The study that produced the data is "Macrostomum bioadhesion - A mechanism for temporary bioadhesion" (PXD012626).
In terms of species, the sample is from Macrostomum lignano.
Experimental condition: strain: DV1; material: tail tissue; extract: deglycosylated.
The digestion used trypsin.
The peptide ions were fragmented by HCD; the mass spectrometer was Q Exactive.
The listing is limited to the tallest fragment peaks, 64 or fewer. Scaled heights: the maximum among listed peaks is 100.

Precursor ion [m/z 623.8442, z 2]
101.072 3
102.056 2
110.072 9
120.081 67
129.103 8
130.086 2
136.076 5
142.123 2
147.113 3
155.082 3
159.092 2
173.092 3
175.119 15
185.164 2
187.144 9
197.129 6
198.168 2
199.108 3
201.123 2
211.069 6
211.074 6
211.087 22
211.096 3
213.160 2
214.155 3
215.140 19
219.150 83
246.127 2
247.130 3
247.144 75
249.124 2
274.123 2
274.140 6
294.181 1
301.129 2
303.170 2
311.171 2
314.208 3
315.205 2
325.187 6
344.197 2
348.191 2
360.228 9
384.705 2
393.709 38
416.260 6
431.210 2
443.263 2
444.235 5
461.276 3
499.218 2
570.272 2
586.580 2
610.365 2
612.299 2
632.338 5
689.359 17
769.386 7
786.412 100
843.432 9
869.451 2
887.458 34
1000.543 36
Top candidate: FVITPGSEQIR - 0.99
PTMs: none | Precursor mass error: +1.7 ppm | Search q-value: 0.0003 | Observed mass: 1245.674 Da | Order not shown by the fragments: F1-V2, S7-E8, Q9-I10
Assigned peaks: 101.07 Imm-Q, 102.06 Imm-E, 120.08 Imm-F, 155.08 int(PG), 175.12 y1, 185.16 int(VI-CO), 187.14 int(IT-CO), 197.13 int(IT-H2O), 199.11 int(TP), 213.16 int(VI), 215.14 int(IT), 219.15 a2, 247.14 b2, 314.21 int(VIT), 360.23 b3, 384.71 y7-H2O^2, 393.71 y7^2, 416.26 y3, 443.26 b4-H2O, 444.24 y8^2, 461.28 b4, 499.22 int(PGSEQ), 612.30 int(PGSEQI), 632.34 y5, 689.36 y6, 769.39 y7-NH3, 786.41 y7, 869.45 y8-H2O, 887.46 y8, 1000.54 y9